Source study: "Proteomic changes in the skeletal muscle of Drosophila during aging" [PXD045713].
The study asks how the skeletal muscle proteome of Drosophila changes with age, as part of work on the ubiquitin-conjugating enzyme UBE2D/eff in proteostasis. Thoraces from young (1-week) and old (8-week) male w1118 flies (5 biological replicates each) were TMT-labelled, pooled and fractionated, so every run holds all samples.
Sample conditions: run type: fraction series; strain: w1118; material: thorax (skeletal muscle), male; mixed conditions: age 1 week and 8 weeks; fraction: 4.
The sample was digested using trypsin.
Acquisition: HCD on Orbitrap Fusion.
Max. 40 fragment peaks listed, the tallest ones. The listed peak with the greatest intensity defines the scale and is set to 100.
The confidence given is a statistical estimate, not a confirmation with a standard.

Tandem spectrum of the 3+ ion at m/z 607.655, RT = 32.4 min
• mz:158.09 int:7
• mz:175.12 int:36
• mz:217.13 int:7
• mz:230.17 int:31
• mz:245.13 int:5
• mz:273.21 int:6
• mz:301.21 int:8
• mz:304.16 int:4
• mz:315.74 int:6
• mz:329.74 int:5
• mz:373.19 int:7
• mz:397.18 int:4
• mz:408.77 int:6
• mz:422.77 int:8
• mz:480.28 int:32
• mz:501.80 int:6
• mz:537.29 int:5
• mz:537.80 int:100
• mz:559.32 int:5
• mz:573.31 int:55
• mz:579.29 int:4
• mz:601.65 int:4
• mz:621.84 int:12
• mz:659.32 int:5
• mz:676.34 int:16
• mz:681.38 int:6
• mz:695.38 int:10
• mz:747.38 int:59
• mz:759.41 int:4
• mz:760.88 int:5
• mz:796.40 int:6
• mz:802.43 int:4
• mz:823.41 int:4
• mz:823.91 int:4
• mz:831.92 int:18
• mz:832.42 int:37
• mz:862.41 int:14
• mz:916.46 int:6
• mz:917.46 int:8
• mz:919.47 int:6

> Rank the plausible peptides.
[TMT6plex]-AK[TMT6plex]GEDDAPFQER
Probability correct: 0.99

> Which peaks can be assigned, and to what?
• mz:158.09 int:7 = y1-NH3
• mz:175.12 int:36 = y1
• mz:217.13 int:7 = internal-PF-CO
• mz:230.17 int:31 = intact tag
• mz:245.13 int:5 = internal-PF
• mz:273.21 int:6 = a1
• mz:301.21 int:8 = b1
• mz:304.16 int:4 = y2
• mz:315.74 int:6 = unassigned
• mz:329.74 int:5 = b2^2
• mz:373.19 int:7 = internal-PFQ
• mz:397.18 int:4 = unassigned
• mz:408.77 int:6 = unassigned
• mz:422.77 int:8 = b4^2
• mz:480.28 int:32 = b5^2
• mz:501.80 int:6 = unassigned
• mz:537.29 int:5 = unassigned
• mz:537.80 int:100 = b6^2
• mz:559.32 int:5 = unassigned
• mz:573.31 int:55 = b7^2
• mz:579.29 int:4 = y4
• mz:601.65 int:4 = parent-H2O^3
• mz:621.84 int:12 = b8^2
• mz:659.32 int:5 = y5-NH3
• mz:676.34 int:16 = y5
• mz:681.38 int:6 = unassigned
• mz:695.38 int:10 = b9^2
• mz:747.38 int:59 = y6
• mz:759.41 int:4 = b10^2
• mz:760.88 int:5 = y11^2
• mz:796.40 int:6 = unassigned
• mz:802.43 int:4 = unassigned
• mz:823.41 int:4 = unassigned
• mz:823.91 int:4 = unassigned
• mz:831.92 int:18 = unassigned
• mz:832.42 int:37 = unassigned
• mz:862.41 int:14 = y7
• mz:916.46 int:6 = unassigned
• mz:917.46 int:8 = unassigned
• mz:919.47 int:6 = unassigned

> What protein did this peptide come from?
GH08896p (Dmel\CG12024, Q8SZU6), residues 209 to 220; number of other genes with the same peptide: 1.

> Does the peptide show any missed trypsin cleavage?
After K2; 1 in total.

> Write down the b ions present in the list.
b1, b2, b4, b5, b6, b7, b8, b9 and b10.